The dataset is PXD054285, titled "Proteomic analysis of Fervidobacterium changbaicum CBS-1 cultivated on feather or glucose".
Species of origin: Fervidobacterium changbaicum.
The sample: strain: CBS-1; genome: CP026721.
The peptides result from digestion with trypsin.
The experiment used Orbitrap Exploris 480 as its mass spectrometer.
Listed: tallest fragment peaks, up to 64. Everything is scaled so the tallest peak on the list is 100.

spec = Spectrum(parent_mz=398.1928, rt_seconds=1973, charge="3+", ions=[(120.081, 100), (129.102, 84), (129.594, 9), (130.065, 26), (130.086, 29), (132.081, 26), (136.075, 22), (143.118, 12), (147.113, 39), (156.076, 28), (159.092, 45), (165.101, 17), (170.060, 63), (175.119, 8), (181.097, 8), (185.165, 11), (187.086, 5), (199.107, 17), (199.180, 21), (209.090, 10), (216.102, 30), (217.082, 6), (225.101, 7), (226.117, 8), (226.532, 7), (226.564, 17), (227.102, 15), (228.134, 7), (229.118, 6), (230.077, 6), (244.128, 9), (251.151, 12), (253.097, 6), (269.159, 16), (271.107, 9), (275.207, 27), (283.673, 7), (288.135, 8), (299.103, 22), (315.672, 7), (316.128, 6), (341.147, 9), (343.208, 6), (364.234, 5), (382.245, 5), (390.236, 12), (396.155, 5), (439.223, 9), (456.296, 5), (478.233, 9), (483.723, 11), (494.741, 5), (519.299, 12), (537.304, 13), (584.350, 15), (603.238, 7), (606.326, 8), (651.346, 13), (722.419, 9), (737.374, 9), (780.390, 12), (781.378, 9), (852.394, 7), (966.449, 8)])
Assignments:
- y1, 147.113
- y2, 275.207
- y3, 390.236
- y4, 537.304
- y4²⁺, 269.159
- y5, 651.346
- y6, 780.390
- y7²⁺, 439.223
- b2, 316.128
- y1-H2O, 129.102
- y1-NH3, 130.086
- y2-NH3²⁺, 129.594
- y8-H2O²⁺, 494.741
- a2, 288.135
- internal-PEN, 341.147
- internal-PENFD, 603.238
- F immonium, 120.081
- W immonium, 159.092
Top hit: WEPENFDKK
Match confidence: 99%
Not ruled out: n/a
Formula: C55H77N13O17; Precursor error: +0.4 ppm; Intensity explained: 43%; From protein: peptidoglycan glycosyltransferase (CBS1_03150, A0ABX5QR04); Position in protein: 359-367; Species: Fervidobacterium changbaicum; Measured neutral mass: 1191.557 Da; Order not fixed by the main ion series: W1-E2